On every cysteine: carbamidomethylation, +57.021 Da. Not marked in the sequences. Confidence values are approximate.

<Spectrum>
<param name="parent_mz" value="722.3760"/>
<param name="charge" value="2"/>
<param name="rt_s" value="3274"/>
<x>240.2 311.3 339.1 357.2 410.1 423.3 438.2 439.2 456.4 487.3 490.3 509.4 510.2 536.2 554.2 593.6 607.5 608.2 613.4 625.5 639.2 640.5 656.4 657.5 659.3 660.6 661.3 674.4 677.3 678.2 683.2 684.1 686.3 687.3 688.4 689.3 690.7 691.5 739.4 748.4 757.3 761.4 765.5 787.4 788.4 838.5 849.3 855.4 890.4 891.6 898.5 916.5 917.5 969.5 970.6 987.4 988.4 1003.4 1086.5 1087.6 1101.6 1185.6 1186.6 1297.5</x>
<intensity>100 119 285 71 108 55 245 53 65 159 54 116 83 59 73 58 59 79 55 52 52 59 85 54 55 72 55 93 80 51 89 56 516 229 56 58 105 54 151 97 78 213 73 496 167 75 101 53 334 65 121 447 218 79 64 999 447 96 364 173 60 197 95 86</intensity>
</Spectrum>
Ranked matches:
- EQVVAETPVDEVK with an M+1 precursor, probable
Modifications: none
Formula: C62H103N15O24
Residues whose order the peaks leave open: E1-Q2, P8-V9, D10-K13
Fragment matches:
mz,ion
490.3,y4
686.3,y6
787.4,y7
916.5,y8
987.4,y9
1086.5,y10
1185.6,y11
656.4,b6
757.3,b7
898.5,y8-H2O
969.5,y9-H2O
240.2,b2-H2O
339.1,b3-H2O
438.2,b4-H2O
509.4,b5-H2O
639.2,b6-NH3
739.4,b7-H2O
687.3,y6+i
788.4,y7+i
917.5,y8+i
988.4,y9+i
1087.6,y10+i
1186.6,y11+i

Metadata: The biological source of the sample is Arabidopsis thaliana. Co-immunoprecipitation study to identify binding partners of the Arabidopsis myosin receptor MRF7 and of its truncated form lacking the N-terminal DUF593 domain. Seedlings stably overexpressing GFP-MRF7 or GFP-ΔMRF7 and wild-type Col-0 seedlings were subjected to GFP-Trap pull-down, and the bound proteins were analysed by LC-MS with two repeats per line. Sample conditions: strain: Col-0; material: whole seedlings; genotype: overexpression of GFP-ΔMRF7 (lacking DUF593); treatment: GFP-Trap pull-down; time: 2 weeks; medium: half-strength MS agar; extract: GFP-Trap co-immunoprecipitate, in-gel trypsin digest. Proteins were subjected to digestion with trypsin. Mass spectrometer: LTQ Orbitrap Velos. Fragmentation method: CID. Low-resolution MS/MS; allow 0.5 m/z on fragment masses.